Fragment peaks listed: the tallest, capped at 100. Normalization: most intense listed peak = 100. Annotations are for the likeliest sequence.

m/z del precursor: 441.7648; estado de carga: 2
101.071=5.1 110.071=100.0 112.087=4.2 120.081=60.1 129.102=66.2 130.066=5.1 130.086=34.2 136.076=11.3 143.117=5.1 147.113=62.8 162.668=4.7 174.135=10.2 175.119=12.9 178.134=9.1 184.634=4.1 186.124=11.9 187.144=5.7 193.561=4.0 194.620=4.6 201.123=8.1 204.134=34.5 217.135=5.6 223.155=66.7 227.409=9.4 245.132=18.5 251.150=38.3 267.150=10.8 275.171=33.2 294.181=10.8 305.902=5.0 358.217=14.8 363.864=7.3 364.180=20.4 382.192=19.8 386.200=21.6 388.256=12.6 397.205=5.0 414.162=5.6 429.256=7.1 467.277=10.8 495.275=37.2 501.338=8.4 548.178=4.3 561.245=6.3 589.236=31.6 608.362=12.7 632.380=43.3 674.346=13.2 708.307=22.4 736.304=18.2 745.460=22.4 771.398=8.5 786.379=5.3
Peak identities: 110.07: immonium H; 129.10: y1-H2O; 130.09: y1-NH3; 147.11: y1; 186.12: y2-H2O; 204.13: y2; 217.14: int IM-CO; 223.16: a2; 245.13: int IM; 251.15: b2; 275.17: y3; 358.22: int IMI; 364.18: b3-H2O; 382.19: b3; 388.26: y4; 467.28: a4; 495.28: b4; 501.34: y5; 608.36: b5; 632.38: y6; 745.46: y7
Best candidate: HIMIIAGK - 99%
Elemental formula: C40H71N11O9S
Backbone bonds with an ion: 7 of 7
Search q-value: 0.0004
Protein: FeS assembly protein SufD (sufD, A0A0H2ZMP6)
Residues: 169-176
Measured neutral mass: 881.515 Da
Order not fixed by the main ion series: none

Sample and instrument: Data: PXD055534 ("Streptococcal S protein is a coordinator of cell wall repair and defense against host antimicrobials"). Sample: Streptococcus pneumoniae D39. Conditions of this sample: strain: D39; material: cell lysate; medium: C+Y medium; time: exponential phase (OD600 0.2); extract: GFP-Trap pull-down. The protein sample was treated with trypsin for digestion. The spectra were recorded on Orbitrap Exploris 480.